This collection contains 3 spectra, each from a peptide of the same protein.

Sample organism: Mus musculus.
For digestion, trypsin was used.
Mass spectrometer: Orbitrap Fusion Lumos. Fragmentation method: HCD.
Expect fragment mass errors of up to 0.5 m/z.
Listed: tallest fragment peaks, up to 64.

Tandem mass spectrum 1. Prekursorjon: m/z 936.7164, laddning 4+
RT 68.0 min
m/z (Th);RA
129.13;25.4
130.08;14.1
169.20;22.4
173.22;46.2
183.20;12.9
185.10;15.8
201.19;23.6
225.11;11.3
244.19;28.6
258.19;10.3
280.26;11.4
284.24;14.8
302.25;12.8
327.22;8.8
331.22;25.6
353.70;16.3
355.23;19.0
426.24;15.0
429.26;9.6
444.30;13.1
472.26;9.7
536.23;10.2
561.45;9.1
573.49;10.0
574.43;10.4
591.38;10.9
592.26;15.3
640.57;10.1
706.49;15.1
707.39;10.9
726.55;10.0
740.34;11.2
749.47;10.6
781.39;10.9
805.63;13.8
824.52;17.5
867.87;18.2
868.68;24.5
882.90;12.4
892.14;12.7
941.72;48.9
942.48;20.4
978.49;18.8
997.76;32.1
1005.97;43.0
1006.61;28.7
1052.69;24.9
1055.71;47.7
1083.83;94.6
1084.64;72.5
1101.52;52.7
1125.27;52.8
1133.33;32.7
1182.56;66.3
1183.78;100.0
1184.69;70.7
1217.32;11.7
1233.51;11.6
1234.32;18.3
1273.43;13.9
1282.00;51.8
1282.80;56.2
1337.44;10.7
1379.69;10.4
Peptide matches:
  SLTAAFYGDKQPVTVGVQFSSDVSRSDENVLDSPK (prob. 0.99)
Annotation: 244.19 y2+ | 331.22 y3+ | 280.26 y5++ | 824.52 y15++ | 941.72 y17++ | 1083.83 y20++ | 1133.33 y21++ | 1183.78 y22++ | 1233.51 y23++ | 1282.00 y24++ | 997.76 y28+++ | 201.19 b2+ | 302.25 b3+ | 444.30 b5+ | 591.38 b6+ | 1182.56 b11+ | 640.57 b12++ | 740.34 b14++ | 129.13 y1-H2O+ | 429.26 y4-NH3+ | 183.20 b2-H2O+ | 284.24 b3-H2O+ | 355.23 b4-H2O+ | 426.24 b5-H2O+ | 1234.32 b24-H2O++ | 173.22 a2+ | 867.87 b17++ or y16++ | 1005.97 y18++ or b19++

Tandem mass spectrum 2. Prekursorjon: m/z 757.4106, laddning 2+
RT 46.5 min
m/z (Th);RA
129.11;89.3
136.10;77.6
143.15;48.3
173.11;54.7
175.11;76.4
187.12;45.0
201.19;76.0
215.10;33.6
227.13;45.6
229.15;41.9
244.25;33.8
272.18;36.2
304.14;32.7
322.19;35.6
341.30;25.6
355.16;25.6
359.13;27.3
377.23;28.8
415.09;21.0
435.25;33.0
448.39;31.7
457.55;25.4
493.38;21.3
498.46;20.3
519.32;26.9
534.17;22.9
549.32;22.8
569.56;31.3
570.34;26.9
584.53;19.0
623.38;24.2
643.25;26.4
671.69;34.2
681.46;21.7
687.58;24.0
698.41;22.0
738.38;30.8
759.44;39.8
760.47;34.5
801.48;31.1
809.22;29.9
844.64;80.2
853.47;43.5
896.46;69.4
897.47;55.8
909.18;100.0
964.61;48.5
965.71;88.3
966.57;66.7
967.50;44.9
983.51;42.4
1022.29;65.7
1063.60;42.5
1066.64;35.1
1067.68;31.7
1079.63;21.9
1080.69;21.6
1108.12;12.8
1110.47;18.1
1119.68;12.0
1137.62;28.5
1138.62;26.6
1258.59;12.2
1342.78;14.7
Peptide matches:
  ATGFAAVHQLLTER (prob. 0.99)
Annotation: 175.11 y1+ | 304.14 y2+ | 759.44 y6+ | 896.46 y7+ | 498.46 y8++ | 1066.64 y9+ | 1137.62 y10+ | 569.56 y10++ | 671.69 y12++ | 173.11 b2+ | 377.23 b4+ | 519.32 b6+ | 1119.68 y10-H2O+ | 359.13 b4-H2O+

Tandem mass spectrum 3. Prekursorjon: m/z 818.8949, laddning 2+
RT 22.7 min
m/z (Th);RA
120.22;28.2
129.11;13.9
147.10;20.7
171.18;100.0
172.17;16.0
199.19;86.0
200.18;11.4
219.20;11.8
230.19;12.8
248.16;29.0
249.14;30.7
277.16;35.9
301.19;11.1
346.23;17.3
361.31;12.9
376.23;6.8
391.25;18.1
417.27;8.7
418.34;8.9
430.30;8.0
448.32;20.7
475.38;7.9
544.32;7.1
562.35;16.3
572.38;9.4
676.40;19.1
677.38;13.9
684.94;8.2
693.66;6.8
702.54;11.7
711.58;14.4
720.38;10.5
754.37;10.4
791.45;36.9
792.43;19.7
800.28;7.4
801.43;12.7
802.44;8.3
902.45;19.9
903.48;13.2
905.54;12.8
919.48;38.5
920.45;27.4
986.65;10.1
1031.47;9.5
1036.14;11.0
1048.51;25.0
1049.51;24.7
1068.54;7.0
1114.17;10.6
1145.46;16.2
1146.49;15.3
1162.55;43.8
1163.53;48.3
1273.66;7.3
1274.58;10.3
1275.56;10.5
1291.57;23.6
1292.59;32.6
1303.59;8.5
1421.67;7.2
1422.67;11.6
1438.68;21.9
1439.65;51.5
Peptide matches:
  VVFENEQDNNSLTK (prob. 0.99)
Annotation: 147.10 y1+ | 248.16 y2+ | 361.31 y3+ | 448.32 y4+ | 562.35 y5+ | 676.40 y6+ | 791.45 y7+ | 919.48 y8+ | 1048.51 y9+ | 1162.55 y10+ | 1291.57 y11+ | 1438.68 y12+ | 199.19 b2+ | 346.23 b3+ | 475.38 b4+ | 129.11 y1-H2O+ | 230.19 y2-H2O+ | 430.30 y4-H2O+ | 544.32 y5-H2O+ | 902.45 y8-NH3+ | 1031.47 y9-NH3+ | 1273.66 y11-H2O+ | 1274.58 y11-NH3+ | 1421.67 y12-NH3+ | 572.38 b5-NH3+ | 171.18 a2+ | 120.22 imm F | 792.43 y7+ 13C | 903.48 y8-NH3+ 13C | 920.45 y8+ 13C

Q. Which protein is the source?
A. Bridge-like lipid transfer protein family member 1 (Bltp1, A2AAE1).